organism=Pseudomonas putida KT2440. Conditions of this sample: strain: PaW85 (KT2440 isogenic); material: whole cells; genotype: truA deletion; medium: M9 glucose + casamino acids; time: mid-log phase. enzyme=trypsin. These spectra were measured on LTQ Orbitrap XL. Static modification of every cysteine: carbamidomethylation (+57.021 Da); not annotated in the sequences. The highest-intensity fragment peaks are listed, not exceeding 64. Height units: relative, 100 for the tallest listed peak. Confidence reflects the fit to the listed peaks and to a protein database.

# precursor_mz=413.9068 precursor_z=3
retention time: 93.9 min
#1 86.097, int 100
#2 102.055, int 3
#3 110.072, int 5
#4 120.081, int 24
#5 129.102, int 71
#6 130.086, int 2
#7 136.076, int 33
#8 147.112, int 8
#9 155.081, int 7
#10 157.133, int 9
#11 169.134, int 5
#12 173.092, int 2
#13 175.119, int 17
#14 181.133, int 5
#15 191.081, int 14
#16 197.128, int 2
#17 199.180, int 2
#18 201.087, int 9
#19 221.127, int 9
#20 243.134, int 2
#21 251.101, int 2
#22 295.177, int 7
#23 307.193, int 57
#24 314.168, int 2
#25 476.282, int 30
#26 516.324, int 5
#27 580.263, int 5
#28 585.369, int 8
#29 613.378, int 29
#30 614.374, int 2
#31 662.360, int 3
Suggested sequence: EALEALPGVGRK - probable, 90%
Molecular formula: C54H94N16O17; Theoretical neutral mass: 1238.6983 Da; Precursor error: +0.2 ppm; Intensity explained: 62%; Cleavages seen: 5 of 11; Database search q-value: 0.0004; Protein's organism: Pseudomonas putida
Peak identities: 147.112 (y1), 516.324 (y5), 613.378 (y6), 307.193 (y6++), 201.087 (b2), 314.168 (b3), 129.102 (y1-H2O), 130.086 (y1-NH3), 102.055 (a1), 173.092 (a2), 155.081 (int(PG)), 243.134 (int(LE)), 86.097 (imm(L/I))